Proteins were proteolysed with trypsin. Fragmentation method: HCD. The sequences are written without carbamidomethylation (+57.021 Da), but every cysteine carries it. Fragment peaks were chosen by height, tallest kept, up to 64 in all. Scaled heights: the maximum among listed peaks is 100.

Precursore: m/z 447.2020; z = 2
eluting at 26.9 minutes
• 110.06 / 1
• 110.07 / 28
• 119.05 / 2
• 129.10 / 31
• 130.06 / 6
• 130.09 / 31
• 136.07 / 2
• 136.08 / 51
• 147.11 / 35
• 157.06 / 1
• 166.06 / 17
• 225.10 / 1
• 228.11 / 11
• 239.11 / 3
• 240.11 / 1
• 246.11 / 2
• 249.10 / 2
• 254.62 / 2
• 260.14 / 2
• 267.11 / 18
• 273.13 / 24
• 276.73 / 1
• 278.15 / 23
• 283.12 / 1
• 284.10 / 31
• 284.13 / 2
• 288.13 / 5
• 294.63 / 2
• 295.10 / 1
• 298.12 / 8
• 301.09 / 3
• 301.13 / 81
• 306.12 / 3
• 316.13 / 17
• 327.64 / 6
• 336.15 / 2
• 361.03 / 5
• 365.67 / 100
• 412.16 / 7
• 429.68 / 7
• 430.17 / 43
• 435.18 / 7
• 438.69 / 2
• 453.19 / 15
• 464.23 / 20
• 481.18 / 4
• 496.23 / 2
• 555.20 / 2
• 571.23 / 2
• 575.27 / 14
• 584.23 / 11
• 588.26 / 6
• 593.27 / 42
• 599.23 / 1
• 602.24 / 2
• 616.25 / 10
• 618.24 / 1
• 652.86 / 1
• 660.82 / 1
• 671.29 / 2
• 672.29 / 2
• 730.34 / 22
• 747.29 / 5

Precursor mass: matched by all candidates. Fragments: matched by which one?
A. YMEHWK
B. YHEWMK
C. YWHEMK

Answer: B
Looking at matched b and y ions, we get 4 for A, 10 for B and 6 for C.

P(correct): 98%
Labelled peaks: 110.07: Imm-H, 129.10: y1-18, 130.09: y1-17, 136.08: Imm-Y, 147.11: y1, 239.11: int. HE-28, 249.10: int. HE-18, 260.14: y2-18, 267.11: int. HE, 273.13: a2, 278.15: y2, 283.12: b2-18, 288.13: y4-18^2+, 298.12: int. EW-18, 301.13: b2, 316.13: int. EW, 365.67: y5^2+, 412.16: b3-18, 430.17: b3, 435.18: int. HEW-18, 438.69: p-17^2+, 453.19: int. HEW, 464.23: y3, 575.27: y4-18, 584.23: int. HEWM, 588.26: a4, 593.27: y4, 616.25: b4, 730.34: y5, 747.29: b5